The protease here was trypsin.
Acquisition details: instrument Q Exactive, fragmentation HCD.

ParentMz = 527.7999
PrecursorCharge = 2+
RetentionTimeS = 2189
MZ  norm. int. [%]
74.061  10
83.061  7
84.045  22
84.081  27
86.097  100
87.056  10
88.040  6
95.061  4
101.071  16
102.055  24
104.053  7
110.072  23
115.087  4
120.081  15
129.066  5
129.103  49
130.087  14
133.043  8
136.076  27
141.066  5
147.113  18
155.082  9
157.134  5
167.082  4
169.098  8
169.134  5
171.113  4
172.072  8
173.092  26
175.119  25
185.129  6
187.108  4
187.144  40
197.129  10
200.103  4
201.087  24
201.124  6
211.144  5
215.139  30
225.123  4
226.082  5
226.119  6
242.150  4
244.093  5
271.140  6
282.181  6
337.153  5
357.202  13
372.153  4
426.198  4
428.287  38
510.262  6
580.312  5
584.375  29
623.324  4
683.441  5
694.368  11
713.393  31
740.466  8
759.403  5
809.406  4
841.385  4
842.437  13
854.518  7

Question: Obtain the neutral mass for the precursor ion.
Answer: 1053.585 Da, from (m/z − 1.00728) × 2.

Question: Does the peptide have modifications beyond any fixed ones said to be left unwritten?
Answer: The answer is no.

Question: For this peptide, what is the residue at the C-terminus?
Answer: Lysine, i.e. K.

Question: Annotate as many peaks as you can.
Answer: y1 +K = 147.113, y4 +PAI = 428.287, y6 +GV = 584.375, y7 +V = 683.441, y8 +G = 740.466, y9 +N = 854.518, b2 +AE = 201.087, b4 +NG = 372.153, y1-18 = 129.103, y1-17 = 130.087, a2 = 173.092, internal NGV = 271.140, internal PAI = 282.181, imm(E-18) = 84.045, imm(K-17) = 84.081, imm(L/I) = 86.097, imm(N) = 87.056, imm(E) = 102.055

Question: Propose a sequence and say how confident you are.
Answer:
1. AENGVGVPAIK, probability 0.99

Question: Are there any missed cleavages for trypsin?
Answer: The peptide contains none.

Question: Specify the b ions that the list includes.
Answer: b2 and b4.

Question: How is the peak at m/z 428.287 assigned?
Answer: Peak m/z 428.287 -> y4: the last 4 residues (PAIK), charge 1+.

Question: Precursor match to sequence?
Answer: Taking 527.7982 as the calculated m/z, the error equals +3.2 ppm.